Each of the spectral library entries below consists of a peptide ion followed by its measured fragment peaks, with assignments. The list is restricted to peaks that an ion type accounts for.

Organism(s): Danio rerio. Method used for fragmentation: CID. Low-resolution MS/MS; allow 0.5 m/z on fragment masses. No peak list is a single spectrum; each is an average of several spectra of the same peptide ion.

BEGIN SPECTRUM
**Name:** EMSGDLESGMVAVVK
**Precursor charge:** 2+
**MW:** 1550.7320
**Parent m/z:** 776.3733
[246.20,22.1] y_2
[330.20,10.0] b_3-18
[345.20,13.1] y_3
[416.40,40.0] y_4
[502.20,40.5] b_5-18
[503.20,11.7] b_5-18 isotope
[515.40,22.7] y_5
[615.40,22.4] b_6-18
[633.20,13.1] b_6
[646.40,27.2] y_6
[647.40,15.0] y_6 isotope
[703.40,48.0] y_7
[704.40,17.6] y_7 isotope
[744.40,37.3] b_7-18
[745.40,17.1] b_7-18 isotope
[762.40,16.6] b_7
[767.40,33.0] prec-18^2+
[790.60,100.0] y_8
[791.40,52.7] y_8 isotope
[849.40,12.7] b_8
[919.60,61.8] y_9
[920.60,41.3] y_9 isotope
[1032.60,43.2] y_10
[1033.60,18.8] y_10 isotope
[1118.60,24.5] b_11-18
[1204.80,11.4] y_12
[1205.80,9.1] y_12 isotope
[1207.60,11.0] b_12
[1288.60,28.2] b_13-18
[1291.80,29.5] y_13
[1387.80,21.7] b_14-18
[1405.80,11.4] b_14 or y_14-17
END SPECTRUM
How sure: 99%

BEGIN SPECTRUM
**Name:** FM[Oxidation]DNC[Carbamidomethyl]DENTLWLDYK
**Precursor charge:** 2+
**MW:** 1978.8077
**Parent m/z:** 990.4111
[310.20,52.6] y_2
[538.40,52.6] y_4
[539.40,20.6] y_4 isotope
[724.40,100.0] y_5
[799.40,24.4] b_6
[837.40,28.0] y_6
[938.60,29.4] y_7
[981.40,31.5] prec-18^2+
[1052.80,25.5] y_8
[1053.80,21.4] y_8 isotope
[1181.60,28.5] y_9
[1238.40,23.5] b_10-18
[1256.60,22.6] b_10
[1257.60,20.9] b_10 isotope
[1296.60,39.8] y_10
[1297.60,17.7] y_10 isotope
[1425.60,28.2] b_11-17
[1426.60,19.1] b_11-17 isotope
[1442.40,25.8] b_11
[1443.60,20.5] b_11 isotope
[1537.60,16.3] b_12-18
[1653.60,18.1] b_13-17
[1670.60,32.6] b_13
END SPECTRUM
How sure: 99%

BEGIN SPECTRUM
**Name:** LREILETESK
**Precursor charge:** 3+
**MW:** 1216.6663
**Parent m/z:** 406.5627
[313.20,12.4] b_5^2+
[377.80,8.6] b_6^2+
[400.60,100.0] prec-18^3+
[428.20,2.2] b_7^2+
[464.20,11.5] y_4
[465.20,2.8] y_4 isotope
[512.40,9.4] b_4
[513.40,2.4] b_4 isotope
[593.20,15.6] y_5
[594.20,5.0] y_5 isotope
[625.40,5.1] b_5
[626.40,1.9] b_5 isotope
END SPECTRUM
How sure: 99%